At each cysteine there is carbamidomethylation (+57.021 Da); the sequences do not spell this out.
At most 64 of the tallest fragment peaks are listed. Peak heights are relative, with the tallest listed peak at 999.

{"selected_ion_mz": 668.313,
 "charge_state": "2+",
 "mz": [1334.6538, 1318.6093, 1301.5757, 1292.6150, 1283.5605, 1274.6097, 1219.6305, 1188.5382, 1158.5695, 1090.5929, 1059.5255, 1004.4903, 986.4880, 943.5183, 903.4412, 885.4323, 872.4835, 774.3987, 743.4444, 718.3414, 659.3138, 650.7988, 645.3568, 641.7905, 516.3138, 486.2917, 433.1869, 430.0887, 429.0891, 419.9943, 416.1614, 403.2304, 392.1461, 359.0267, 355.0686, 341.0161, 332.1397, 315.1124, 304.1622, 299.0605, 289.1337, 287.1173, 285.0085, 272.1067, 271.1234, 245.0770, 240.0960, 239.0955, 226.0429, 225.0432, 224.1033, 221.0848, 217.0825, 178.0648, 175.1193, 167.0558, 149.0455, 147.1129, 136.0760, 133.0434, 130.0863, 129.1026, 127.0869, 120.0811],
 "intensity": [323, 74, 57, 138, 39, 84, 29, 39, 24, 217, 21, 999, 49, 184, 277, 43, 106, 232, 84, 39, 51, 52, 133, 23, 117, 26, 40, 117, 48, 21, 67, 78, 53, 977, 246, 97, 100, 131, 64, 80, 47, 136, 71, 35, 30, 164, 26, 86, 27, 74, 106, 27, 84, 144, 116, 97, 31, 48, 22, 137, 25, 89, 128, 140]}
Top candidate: CK[Carbamyl]TEEELVER (probable, 90%)
Modifications: carbamylation on K2 | Share of listed intensity explained: 36% | Backbone bonds with an ion: 8 of 9 | Protein: Bifunctional protein HldE (hldE, A0A7H8UCX4) | Location: 206-215 | Measured neutral mass: 1334.611 Da
Fragment annotation: 175.12 is y1 | 304.16 is y2 | 403.23 is y3 | 516.31 is y4 | 645.36 is y5 | 774.40 is y6 | 903.44 is y7 | 1004.49 is y8 | 332.14 is b2 | 433.19 is b3 | 885.43 is y7-H2O | 986.49 is y8-H2O | 1158.57 is y9-NH3 | 315.11 is b2-NH3 | 416.16 is b3-NH3 | 133.04 is a1 | 659.31 is precursor-H2O++

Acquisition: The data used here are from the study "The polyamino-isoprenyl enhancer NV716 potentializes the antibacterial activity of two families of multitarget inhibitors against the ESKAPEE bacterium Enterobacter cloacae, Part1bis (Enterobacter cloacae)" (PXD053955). The sample comes from Enterobacter cloacae. Recorded for this sample: strain: ATCC 23355; material: cell lysate; extract: streptavidin enrichment of click-labelled proteins. Protease used: trypsin. Instrument | Q Exactive Plus. Where isotope peaks gave a fragment's charge, it was converted to its singly charged m/z.